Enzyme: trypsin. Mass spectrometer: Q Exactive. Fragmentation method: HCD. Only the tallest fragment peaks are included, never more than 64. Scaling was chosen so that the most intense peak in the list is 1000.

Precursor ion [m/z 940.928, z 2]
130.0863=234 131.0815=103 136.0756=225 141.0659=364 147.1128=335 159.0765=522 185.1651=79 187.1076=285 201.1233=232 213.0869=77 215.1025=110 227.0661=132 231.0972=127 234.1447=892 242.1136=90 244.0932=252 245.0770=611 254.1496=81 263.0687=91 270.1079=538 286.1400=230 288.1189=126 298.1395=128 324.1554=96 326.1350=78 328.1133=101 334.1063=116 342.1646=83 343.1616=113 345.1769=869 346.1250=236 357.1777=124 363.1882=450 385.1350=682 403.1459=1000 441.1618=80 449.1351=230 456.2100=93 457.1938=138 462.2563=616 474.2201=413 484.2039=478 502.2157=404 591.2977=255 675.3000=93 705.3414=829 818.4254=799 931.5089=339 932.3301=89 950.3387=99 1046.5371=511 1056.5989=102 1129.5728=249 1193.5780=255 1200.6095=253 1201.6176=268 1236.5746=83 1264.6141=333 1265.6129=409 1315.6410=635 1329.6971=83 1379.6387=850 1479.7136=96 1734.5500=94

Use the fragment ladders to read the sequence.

Precursor m/z 940.928 at 2+ works out to 1879.841 Da neutral mass.

Beginning at water plus a proton (19.018), read the y ions from the C-terminus:
y1 147.1128: +128.0950 = K
y2 234.1447: +87.0319 = S
y3 363.1882: +129.0435 = E
y4 462.2563: +99.0681 = V
y5 591.2977: +129.0414 = E
y6 705.3414: +114.0437 = N
y7 818.4254: +113.0840 = L/I
y8 931.5089: +113.0835 = L/I
y9 1046.5371: +115.0282 = D
y10 1193.5780: +147.0409 = M(+15.99)
y11 1264.6141: +71.0361 = A
y12 1379.6387: +115.0246 = D
MH+ minus the last y ion: 501.21 = a gap of unknown composition

Starting from a proton (1.007), the b series reads from the N-terminus:
b2 159.0765: +158.0692 = maybe A + S, or G + T; order not shown
b3 288.1189: +129.0424 = E
b4 403.1459: +115.0270 = D
b5 502.2157: +99.0698 = V
b? 950.3387: +448.1230 = a gap of unknown composition

The steps fix [158.0692 Da]EDVDAM(+15.99)DLLNEVESK, where a mass stands for residues that they leave open. L = Leu or Ile.

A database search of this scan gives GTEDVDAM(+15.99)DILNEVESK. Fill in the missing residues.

158.0692 = GT (calculated 158.069)
The whole peptide comes to 1879.836 Da, against 1879.841 measured.

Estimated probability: 0.99
Labelled peaks: 130.0863 (y1-NH3), 131.0815 (a2), 141.0659 (b2-H2O), 147.1128 (y1), 159.0765 (b2), 187.1076 (internal-DV-CO), 213.0869 (internal-TE-H2O), 215.1025 (internal-DV), 227.0661 (internal-ED-H2O), 231.0972 (internal-TE), 234.1447 (y2), 244.0932 (internal-NE), 245.0770 (internal-ED), 263.0687 (internal-M(+15.99)D), 270.1079 (b3-H2O), 286.1400 (internal-VDA), 288.1189 (b3), 328.1133 (internal-TED-H2O), 334.1063 (internal-DAM(+15.99)), 343.1616 (internal-NEV), 345.1769 (y3-H2O), 346.1250 (internal-TED), 357.1777 (internal-LNE), 363.1882 (y3), 385.1350 (b4-H2O), 403.1459 (b4), 449.1351 (internal-DAM(+15.99)D), 462.2563 (y4), 474.2201 (a5), 484.2039 (b5-H2O), 502.2157 (b5), 591.2977 (y5), 705.3414 (y6), 818.4254 (y7), 931.5089 (y8), 932.3301 (b9-H2O), 950.3387 (b9), 1046.5371 (y9), 1129.5728 (y10-CH4SO), 1193.5780 (y10), 1200.6095 (y11-CH4SO), 1201.6176 (y11-CH4SO iso1), 1264.6141 (y11), 1265.6129 (y11 iso1), 1315.6410 (y12-CH4SO), 1379.6387 (y12)